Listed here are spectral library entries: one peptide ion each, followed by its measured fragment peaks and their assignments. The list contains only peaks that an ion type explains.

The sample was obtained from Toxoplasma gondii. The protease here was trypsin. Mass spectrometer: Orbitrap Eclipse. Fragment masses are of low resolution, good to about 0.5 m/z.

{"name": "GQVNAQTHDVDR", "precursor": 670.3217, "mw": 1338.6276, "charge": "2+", "ms2": [[175.10, 27, "y1"], [186.09, 100, "b2"], [272.20, 68, "y2-H2O"], [285.24, 24, "b3"], [504.33, 27, "y4"], [528.41, 41, "y9++"], [577.98, 56, "y10++"], [641.40, 45, "y5"], [661.14, 69, "precursor-H2O++"], [742.47, 50, "y6"], [870.51, 35, "y7"], [941.60, 39, "y8"], [1055.63, 66, "y9"], [1056.62, 32, "y9 iso1"], [1154.68, 26, "y10"]]}
Match confidence: firm

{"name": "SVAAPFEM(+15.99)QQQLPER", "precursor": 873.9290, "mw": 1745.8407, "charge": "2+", "ms2": [[120.04, 41, "imm F"], [175.13, 27, "y1"], [187.08, 51, "b2"], [258.18, 92, "b3"], [329.16, 30, "b4"], [401.28, 99, "y3"], [514.52, 33, "y4 or y8-H2O++"], [523.55, 32, "y8++"], [661.55, 29, "y10++"], [702.46, 54, "b7"], [709.96, 100, "y11++"], [745.60, 51, "y12++"], [1418.98, 69, "y11"], [1419.91, 27, "y11 iso1"]]}
Match confidence: firm